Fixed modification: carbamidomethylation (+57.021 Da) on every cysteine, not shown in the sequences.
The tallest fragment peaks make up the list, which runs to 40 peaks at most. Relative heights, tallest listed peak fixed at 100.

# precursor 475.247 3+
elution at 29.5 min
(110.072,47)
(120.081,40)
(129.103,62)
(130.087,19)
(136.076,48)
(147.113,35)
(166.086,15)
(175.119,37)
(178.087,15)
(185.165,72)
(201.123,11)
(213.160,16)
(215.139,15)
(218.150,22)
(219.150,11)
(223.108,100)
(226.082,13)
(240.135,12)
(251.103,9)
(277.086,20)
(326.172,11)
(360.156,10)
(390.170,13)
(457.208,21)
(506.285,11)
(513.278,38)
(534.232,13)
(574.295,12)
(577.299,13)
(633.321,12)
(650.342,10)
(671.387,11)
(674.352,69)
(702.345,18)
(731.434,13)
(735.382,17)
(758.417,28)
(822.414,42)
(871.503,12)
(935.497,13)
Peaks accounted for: 147.113 -> y1 +K, 735.382 -> y6, 822.414 -> y7 +S, 935.497 -> y8 +L, 213.160 -> b2 +LV, 129.103 -> y1-H2O, 130.087 -> y1-NH3, 671.387 -> y6-CH4SO, 758.417 -> y7-CH4SO, 871.503 -> y8-CH4SO, 185.165 -> a2, 390.170 -> M(+15.99)EL internal
Best match: LVM(+15.99)ELSGEM(+15.99)VRK (prob. 0.90)
PTMs: oxidation on M3 and oxidation on M9 | Formula: C59H106N16O20S2 | Calculated mass: 1422.7211 Da | Share of listed intensity explained: 34% | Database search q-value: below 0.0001 | Protein match: NADH dehydrogenase [ubiquinone] iron-sulfur protein 2, mitochondrial (NDUFS2, O75306) | Location: 97-108 | Protein's organism: Homo sapiens | Residues the ladder does not order: L1-V2, M3-E4, G7-R11

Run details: Proteolysis was carried out with trypsin. Fragment ions were generated by HCD.